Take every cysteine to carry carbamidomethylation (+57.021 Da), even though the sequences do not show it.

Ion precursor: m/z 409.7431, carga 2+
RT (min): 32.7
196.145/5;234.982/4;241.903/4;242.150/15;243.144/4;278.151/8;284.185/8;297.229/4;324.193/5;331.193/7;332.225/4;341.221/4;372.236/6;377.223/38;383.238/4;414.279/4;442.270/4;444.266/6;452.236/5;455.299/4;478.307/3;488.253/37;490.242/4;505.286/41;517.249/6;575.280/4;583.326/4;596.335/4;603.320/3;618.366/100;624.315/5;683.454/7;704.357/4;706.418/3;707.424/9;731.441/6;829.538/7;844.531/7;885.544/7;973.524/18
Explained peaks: y2 278.15, y3 377.22, y4 505.29, y5 618.37, y6 731.44, b4 442.27, y4-NH3 488.25, int(LQ) 242.15, int(LQV) 341.22
Likeliest peptide: SLLQVMK (0.99)
Mods: none
Molecular formula: C36H67N9O10S
Intensity explained: 60%
Protein: DUF2723 domain-containing protein (SAMN05444388_101302, A0A1M6RAS5)
Position in protein: 1057-1063
Species: Flavobacterium johnsoniae
Neutral mass: 817.472 Da
Residues the ladder does not order: M6-K7

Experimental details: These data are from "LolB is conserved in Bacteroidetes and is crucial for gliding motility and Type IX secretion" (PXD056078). Sample species: Flavobacterium johnsoniae. The protease used was trypsin. Mass spectrometer: timsTOF Pro.